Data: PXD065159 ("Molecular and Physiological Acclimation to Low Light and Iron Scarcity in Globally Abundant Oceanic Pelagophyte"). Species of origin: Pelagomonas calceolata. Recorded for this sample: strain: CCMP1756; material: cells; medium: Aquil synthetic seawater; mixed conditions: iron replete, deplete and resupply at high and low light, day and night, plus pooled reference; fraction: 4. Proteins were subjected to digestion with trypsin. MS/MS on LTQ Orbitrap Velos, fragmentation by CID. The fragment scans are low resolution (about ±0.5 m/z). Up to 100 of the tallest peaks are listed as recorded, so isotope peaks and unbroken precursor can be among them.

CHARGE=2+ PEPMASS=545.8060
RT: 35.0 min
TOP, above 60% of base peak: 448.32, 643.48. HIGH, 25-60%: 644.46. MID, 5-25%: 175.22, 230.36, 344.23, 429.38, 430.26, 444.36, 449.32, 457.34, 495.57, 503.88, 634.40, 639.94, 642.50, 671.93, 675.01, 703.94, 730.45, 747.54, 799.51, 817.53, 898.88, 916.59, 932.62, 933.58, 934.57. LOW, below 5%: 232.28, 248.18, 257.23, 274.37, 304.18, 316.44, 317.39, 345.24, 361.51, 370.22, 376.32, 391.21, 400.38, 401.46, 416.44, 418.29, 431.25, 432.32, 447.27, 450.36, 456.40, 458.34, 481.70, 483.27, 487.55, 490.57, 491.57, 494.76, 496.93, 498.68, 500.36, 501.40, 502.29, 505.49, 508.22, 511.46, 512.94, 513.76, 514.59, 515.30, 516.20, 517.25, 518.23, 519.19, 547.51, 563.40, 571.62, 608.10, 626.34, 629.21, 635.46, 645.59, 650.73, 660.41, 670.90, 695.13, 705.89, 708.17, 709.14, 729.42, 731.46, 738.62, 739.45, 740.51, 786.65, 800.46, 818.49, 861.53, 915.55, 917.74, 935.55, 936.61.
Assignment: [TMT6plex]-NIADSSVR
Probability: 0.99
Chemical formula: C42[13C]4H80N13[15N]O16 | Monoisotopic mass: 1089.5981 Da | Mass error: -0.6 ppm | Share of listed intensity explained: 53% | Backbone bonds with an ion: 6 of 7 | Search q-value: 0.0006 | From protein: Uncharacterized protein (PCAL00307_LOCUS846, A0A7S4E201) | Taxon: Pelagomonas calceolata | Measured neutral mass: 1089.597 Da | Order not shown by the fragments: none
Peak labels: y(1) +R = 175.22, y(2) +V = 274.37, y(4) +SS = 448.32, y(5) +D = 563.40, y(6) +A = 634.40, y(7) +I = 747.54, b(2) +[TMT6plex]-NI = 457.34, b(4) +AD = 643.48, b(6) +SS = 817.53, b(7) +V = 916.59, y(7)-18 = 729.42, b(3)-17 = 511.46, b(6)-18 = 799.51, a(2) = 429.38, a(3) = 500.36, b(1) or y(3)-17 = 344.23, y(4) iso1 = 449.32, b(2) iso1 = 458.34, y(6) iso1 = 635.46, b(4) iso1 = 644.46, b(6) iso1 = 818.49, b(7) iso1 = 917.74